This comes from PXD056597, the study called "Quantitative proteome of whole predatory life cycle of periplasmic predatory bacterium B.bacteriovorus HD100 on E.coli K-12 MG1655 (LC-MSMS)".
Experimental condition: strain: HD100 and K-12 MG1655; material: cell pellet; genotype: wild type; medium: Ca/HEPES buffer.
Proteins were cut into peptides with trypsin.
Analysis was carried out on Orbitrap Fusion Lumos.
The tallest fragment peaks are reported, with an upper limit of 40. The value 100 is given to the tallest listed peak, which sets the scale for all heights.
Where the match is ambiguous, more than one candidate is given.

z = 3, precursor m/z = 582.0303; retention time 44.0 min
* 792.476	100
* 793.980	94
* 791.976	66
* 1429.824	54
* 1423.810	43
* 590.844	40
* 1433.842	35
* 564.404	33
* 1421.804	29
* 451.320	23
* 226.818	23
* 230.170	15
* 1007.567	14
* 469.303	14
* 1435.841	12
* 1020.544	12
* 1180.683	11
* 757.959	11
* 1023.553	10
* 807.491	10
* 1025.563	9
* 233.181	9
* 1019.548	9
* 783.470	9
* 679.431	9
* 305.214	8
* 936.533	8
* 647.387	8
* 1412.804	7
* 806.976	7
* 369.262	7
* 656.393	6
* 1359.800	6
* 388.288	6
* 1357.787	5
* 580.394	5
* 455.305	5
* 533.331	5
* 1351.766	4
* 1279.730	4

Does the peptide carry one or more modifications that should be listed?
Reportable modification: yes; a TMTpro tag on the N-terminus, a TMTpro tag on K1 and a TMTpro tag on K7.

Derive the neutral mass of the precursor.
The expression (m/z − 1.00728) × 3 evaluates to 1743.069 Da.

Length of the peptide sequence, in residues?
7 residues long.

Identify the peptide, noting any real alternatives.
(tmtpro)-K(tmtpro)AEQDLK(tmtpro) (confidence 99%)

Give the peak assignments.
590.844 = b5^2 | 564.404 = y2 | 451.320 = y1 | 1007.567 = y6 | 469.303 = b3^2 | 1180.683 = b5 | 807.491 = y4 | 679.431 = y3 | 305.214 = cleaved tag | 936.533 = y5 | 647.387 = b6^2 | 369.262 = b1^2 | 533.331 = b4^2

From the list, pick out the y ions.
y1, y2, y3, y4, y5 and y6.

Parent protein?
BMP family ABC transporter substrate-binding protein (B9G79_16100, A0A1Z3NBX7), residues 49 to 55.

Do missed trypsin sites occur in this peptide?
Number missed: 1, directly after K1.

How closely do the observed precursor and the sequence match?
Theoretical m/z 582.0310; mass error -1.2 ppm.